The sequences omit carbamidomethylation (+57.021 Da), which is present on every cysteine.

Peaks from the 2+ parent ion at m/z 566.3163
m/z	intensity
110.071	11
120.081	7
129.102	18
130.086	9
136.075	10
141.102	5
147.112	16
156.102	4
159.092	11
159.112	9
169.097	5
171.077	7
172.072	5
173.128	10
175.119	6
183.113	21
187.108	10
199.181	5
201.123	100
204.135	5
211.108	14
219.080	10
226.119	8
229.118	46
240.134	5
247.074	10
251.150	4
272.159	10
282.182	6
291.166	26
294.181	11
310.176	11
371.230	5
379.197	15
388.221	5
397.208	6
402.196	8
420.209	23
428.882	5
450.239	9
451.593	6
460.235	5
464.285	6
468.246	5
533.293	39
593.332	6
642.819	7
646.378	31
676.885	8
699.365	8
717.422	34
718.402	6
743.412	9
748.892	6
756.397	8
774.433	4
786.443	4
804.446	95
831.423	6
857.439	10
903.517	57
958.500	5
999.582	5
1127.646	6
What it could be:
1. EVVSAIIESGK - firm
Mods: none
Precursor error: -0.2 ppm
Intensity explained: 65%
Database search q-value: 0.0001
Protein: LanC-like protein 2 (Lancl2, Q9JJK2)
Location: 226-236
Protein's organism: Mus musculus
Precursor neutral mass: 1130.618 Da
Residues the ladder does not order: E1-V2
Peak identities:
- 147.112: y1
- 204.135: y2
- 291.166: y3
- 420.209: y4
- 533.293: y5
- 646.378: y6
- 717.422: y7
- 804.446: y8
- 903.517: y9
- 229.118: b2
- 129.102: y1-18
- 130.086: y1-17
- 187.108: y2-17
- 402.196: y4-18
- 786.443: y8-18
- 211.108: b2-18
- 310.176: b3-18
- 397.208: b4-18
- 468.246: b5-18
- 201.123: a2
- 272.159: SAI internal
- 371.230: VSAI internal
Another precursor seems to contribute: NGTTYEGIFK, charge 2, m/z 565.28; its peaks: b2 172.072, y2 294.181, y4 464.285, y5 593.332, y6 756.397, y7 857.439

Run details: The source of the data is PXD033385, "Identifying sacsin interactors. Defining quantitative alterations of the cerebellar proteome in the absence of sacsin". Species in the dataset: Homo sapiens and Mus musculus. Experimental condition: strain: C57BL/6; material: cerebellum; genotype: Sacs knockout; extract: whole tissue lysate (8 M urea); method: Orbitrap Exploris 480. The protein sample was treated with trypsin for digestion. Fragmentation type: HCD.